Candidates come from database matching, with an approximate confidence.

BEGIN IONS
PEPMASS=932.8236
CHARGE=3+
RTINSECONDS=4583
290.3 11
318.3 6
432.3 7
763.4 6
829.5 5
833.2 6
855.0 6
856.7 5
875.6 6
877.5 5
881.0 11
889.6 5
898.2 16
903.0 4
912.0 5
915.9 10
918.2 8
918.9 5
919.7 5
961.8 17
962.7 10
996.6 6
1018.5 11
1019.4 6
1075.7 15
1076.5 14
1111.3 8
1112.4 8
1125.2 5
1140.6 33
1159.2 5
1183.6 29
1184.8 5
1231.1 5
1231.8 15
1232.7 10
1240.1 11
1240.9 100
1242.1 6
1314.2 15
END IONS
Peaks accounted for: 1183.6 -> y23++, 961.8 -> y18++, 1075.7 -> y20++, 1018.5 -> y19++, 290.3 -> a2, 881.0 -> y16-H2O++ or y16-NH3++, 1240.1 -> y24++, 918.2 -> y17++, 1111.3 -> y21++, 432.3 -> b3, 318.3 -> b2, 833.2 -> y15++, 875.6 -> b8, 889.6 -> y16++
ID: (+57.02)-IFNSGADLSGITEENAPLKLSQAVHK (0.40)
Neutral mass: 2795.449 Da

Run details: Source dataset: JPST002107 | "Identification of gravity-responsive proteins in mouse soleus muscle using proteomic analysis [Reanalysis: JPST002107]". The sample was taken from Mus musculus. Recorded for this sample: strain: C57BL/6J; material: soleus muscle; treatment: spaceflight. The digest was prepared with trypsin. Analysis was carried out on LTQ Orbitrap Elite. Low-resolution MS/MS; allow 0.5 m/z on fragment masses.